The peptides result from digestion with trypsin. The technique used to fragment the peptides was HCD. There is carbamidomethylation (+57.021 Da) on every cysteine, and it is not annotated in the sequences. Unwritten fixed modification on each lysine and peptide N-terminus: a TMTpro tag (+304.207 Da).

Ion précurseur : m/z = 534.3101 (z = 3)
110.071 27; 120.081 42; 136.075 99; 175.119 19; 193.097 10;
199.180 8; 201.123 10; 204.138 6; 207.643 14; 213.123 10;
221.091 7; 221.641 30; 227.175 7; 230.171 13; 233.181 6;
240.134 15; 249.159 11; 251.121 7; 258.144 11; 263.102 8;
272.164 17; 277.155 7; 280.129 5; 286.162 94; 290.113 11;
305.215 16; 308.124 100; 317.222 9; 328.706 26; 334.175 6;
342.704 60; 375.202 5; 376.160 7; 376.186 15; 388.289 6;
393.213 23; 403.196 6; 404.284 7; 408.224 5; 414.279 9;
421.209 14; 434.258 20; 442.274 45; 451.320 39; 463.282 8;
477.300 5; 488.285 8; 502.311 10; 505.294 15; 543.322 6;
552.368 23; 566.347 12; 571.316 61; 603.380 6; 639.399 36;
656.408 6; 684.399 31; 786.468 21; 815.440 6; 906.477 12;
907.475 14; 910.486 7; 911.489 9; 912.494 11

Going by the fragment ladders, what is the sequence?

The neutral mass is 1599.908 Da for the 3+ precursor at m/z 534.3101.

y ions: C-terminus first, starting mass water plus a proton (19.018):
y1 451.320: +432.302 = K(+304.21)
y2 552.368: +101.048 = T
y3 639.399: +87.031 = S
y4 786.468: +147.069 = F
What is left from the last y ion to MH+: 814.45 = a gap, not read here

b ladder (N-terminus first), start = proton (1.007):
b1 442.274: +441.267 = H with the terminal +304.21
b2 571.316: +129.042 = E
b3 684.399: +113.083 = L/I
b4 815.440: +131.041 = M

The peptide assignment is HELMFSTK, for which the calculated mass is 1599.894 Da. The masses do not tell L from I, so that choice is not read from the ladders.

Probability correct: 90%
Annotation:
110.07 imm H
120.08 imm F
221.64 b1^2+
277.16 b2-H2O^2+
286.16 b2^2+
305.22 whole tag
342.70 b3^2+
408.22 b4^2+
414.28 a1
442.27 b1
451.32 y1
543.32 a2
552.37 y2
571.32 b2
639.40 y3
656.41 a3
684.40 b3
786.47 y4
815.44 b4